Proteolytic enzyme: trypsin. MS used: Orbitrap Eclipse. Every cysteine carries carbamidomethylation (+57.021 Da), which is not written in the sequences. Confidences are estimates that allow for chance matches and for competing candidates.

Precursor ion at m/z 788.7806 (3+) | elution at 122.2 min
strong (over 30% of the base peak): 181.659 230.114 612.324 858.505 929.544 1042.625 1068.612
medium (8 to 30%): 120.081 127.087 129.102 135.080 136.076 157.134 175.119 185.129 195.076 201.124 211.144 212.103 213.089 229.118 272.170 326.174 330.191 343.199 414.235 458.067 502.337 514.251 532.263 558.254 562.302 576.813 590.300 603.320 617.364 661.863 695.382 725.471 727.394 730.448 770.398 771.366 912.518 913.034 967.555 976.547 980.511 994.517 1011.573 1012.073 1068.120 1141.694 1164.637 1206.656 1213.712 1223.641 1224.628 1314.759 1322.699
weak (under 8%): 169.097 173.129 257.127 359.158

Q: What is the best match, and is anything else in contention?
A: TQLAQGLTHTTAVLAAGLDTLLR
Est. probability: 99%
Other possibilities: nothing close

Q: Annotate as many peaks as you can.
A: 157.134 int(LA-CO), 175.119 y1, 185.129 int(LA), 201.124 int(LD-CO), 212.103 b2-H2O, 213.089 b2-NH3, 229.118 int(LD), 230.114 b2, 257.127 int(AQG), 326.174 b3-NH3, 343.199 b3, 414.235 b4, 502.337 y4, 603.320 b12-H2O 2+, 612.324 b12 2+, 617.364 y5, 661.863 b13 2+, 730.448 y6, 858.505 y8, 912.518 y9-NH3, 929.544 y9, 1011.573 y20 2+, 1012.073 y20 2+ isotope, 1042.625 y10, 1068.120 y21 2+, 1068.612 y21 2+ isotope, 1141.694 y11, 1223.641 b12, 1322.699 b13

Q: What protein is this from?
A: Valine--tRNA ligase (valS, P9WFS9), residues 669 to 691.

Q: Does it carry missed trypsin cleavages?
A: None were missed.